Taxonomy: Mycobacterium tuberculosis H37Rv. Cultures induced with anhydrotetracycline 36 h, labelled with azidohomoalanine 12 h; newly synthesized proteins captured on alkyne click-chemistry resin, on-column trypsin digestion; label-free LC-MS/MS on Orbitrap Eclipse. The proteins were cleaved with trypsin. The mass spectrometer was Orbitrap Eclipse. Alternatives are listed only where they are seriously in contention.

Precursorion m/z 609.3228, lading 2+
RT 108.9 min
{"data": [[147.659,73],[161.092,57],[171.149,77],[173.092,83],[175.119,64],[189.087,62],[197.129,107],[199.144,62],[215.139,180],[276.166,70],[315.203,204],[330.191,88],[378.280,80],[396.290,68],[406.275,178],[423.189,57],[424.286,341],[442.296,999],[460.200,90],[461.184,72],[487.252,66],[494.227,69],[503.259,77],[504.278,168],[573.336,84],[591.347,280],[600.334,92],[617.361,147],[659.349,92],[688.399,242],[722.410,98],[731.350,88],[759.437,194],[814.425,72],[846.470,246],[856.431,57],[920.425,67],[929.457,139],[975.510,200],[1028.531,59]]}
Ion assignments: 175.12 -> y1; 215.14 -> a2; 276.17 -> y2; 487.25 -> y4-17; 504.28 -> y4; 600.33 -> y5-17; 617.36 -> y5; 688.40 -> y6; 759.44 -> y7; 846.47 -> y8; 975.51 -> y9
Sequence: ELESAAIVETR (prob. 99%)
Chemical formula: C51H88N14O20
Theoretical neutral mass: 1216.6299 Da
Error: +0.9 ppm
Cleavages seen: 8 of 10
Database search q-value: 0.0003
Protein: HTH-type transcriptional regulator Rv1152 (Rv1152, O06550)
Protein's organism: Mycobacterium tuberculosis
Neutral mass: 1216.631 Da
Likely also present: TSVDDVLGDPAK/2 at m/z 608.81, with 189.09 -> b2; 315.20 -> y3; 814.43 -> y8; 929.46 -> y9; 1028.53 -> y10